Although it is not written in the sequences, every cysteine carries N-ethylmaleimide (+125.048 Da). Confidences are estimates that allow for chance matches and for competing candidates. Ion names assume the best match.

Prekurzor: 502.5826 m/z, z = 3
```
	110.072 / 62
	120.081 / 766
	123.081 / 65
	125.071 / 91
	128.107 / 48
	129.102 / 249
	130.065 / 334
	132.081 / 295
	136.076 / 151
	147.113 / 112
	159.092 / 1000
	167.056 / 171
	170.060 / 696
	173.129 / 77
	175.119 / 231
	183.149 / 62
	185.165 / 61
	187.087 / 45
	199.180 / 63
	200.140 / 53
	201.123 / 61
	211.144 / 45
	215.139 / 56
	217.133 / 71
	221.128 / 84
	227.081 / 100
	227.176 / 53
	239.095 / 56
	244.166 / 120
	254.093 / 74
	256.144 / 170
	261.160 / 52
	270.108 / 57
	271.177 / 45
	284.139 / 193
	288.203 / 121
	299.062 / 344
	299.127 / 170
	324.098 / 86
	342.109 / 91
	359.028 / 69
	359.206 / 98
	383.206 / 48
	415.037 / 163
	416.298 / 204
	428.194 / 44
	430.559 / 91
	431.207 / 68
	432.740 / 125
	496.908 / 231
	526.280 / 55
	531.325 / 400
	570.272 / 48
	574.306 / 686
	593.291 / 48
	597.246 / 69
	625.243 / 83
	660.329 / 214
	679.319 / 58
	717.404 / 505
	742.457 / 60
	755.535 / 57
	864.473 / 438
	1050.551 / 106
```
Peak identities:
  175.119 y1 +R
  288.203 y2 +L
  416.298 y3 +K
  531.325 y4 +D
  717.404 y5 +W
  359.206 y5^2
  864.473 y6 +F
  432.740 y6^2
  1050.551 y7 +W
  574.306 y8^2 +P
  383.206 y8^3
  660.329 y10^2 +GD
  271.177 y2-17
  200.140 y3-17^2
  496.908 prec-17^3
  256.144 int(PW-28)
  270.108 int(GDP)
  284.139 int(PW)
  431.207 int(PWF)
  120.081 immonium F
  159.092 immonium W
Call: WGDPWFWDKLR
Est. probability: 99%
Not ruled out: none found
Mods: none
Elemental formula: C75H96N18O16
Mass error: +0.5 ppm
Bond coverage: 9 of 10
Protein match: Protein toll (Tl, P08953)
Residues: 980-990
Protein's organism: Drosophila melanogaster
Neutral mass: 1504.726 Da
Residues the ladder does not order: G2-D3

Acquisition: Taxon: Drosophila melanogaster. The proteins were cleaved with trypsin. Instrument: Q Exactive Plus; fragmentation: HCD.